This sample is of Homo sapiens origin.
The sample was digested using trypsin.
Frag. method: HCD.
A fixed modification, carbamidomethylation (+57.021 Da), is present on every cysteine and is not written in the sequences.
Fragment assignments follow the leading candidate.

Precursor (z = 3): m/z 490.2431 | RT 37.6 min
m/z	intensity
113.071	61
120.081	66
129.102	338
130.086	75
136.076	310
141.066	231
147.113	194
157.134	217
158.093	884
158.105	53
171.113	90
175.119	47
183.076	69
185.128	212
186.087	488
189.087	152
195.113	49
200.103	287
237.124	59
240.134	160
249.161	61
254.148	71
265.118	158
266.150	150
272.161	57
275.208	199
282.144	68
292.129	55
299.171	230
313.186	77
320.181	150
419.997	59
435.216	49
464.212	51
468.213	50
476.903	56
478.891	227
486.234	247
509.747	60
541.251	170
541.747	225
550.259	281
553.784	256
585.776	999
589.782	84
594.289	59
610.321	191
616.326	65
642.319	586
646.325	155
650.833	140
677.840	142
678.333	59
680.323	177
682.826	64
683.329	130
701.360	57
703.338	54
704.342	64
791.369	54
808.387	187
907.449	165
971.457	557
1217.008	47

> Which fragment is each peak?
mz,ion
147.11,y1
275.21,y2
680.32,y5
808.39,y6
971.46,y7
486.23,y7^2
550.26,y8^2
585.78,y9^2
642.32,y10^2
677.84,y11^2
186.09,b2
299.17,b3
129.10,y1-18
130.09,y1-17
616.33,y5-64
791.37,y6-17
907.45,y7-64
541.25,y8-18^2
541.75,y8-17^2
610.32,y10-64^2
282.14,b3-17
158.09,a2
157.13,internal AL-28
185.13,internal AL
200.10,internal AQ
292.13,internal QY
313.19,internal LAQ
136.08,imm(Y)

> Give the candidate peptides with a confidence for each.
NALAQYQEM[Oxidation]EKK, confident, 99%

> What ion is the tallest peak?
Peak at m/z 585.776, assigned y9^2: the last 9 residues (AQYQEMEKK), charge 2+.